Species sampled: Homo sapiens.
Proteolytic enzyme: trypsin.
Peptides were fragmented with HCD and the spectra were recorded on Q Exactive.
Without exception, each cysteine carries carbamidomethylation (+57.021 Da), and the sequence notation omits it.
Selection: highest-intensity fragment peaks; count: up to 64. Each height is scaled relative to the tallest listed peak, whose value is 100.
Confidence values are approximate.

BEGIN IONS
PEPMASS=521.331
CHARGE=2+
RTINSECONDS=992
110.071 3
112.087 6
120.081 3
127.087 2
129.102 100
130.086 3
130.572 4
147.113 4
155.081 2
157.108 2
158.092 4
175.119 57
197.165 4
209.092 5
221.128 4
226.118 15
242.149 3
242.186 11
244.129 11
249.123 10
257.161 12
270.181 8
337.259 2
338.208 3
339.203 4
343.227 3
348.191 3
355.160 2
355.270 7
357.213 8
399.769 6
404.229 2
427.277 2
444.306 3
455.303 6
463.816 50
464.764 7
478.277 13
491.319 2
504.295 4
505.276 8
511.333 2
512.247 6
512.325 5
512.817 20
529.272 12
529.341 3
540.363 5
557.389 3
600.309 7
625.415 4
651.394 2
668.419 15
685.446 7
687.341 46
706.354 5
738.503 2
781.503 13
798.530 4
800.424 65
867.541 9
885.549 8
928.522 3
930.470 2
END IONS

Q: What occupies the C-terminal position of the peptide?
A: Arginine, written R.

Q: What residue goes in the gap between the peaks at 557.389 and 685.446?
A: The gap is 128.057, which matches glutamine (Q), residue mass 128.059.

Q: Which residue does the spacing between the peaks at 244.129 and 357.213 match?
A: Peak-to-peak difference 113.084; matches leucine or isoleucine (L/I), residue mass 113.084.

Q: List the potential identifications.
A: DKIQLLRR (prob. 0.99)

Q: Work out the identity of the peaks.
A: {"y1": 175.119, "y3": 444.306, "y4": 557.389, "y5": 685.446, "y5^2+": 343.227, "y6": 798.530, "y6^2+": 399.769, "y7^2+": 463.816, "b2": 244.129, "b3": 357.213, "b7": 867.541, "y1-H2O": 157.108, "y1-NH3": 158.092, "y3-NH3": 427.277, "y4-NH3": 540.363, "y5-NH3": 668.419, "y6-NH3": 781.503, "y7-NH3^2+": 455.303, "b2-H2O": 226.118, "b3-H2O": 339.203, "p-H2O^2+": 512.325, "p-NH3^2+": 512.817, "internal QLLR": 511.333, "imm R-NH3": 112.087}

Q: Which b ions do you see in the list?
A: b2, b3 and b7.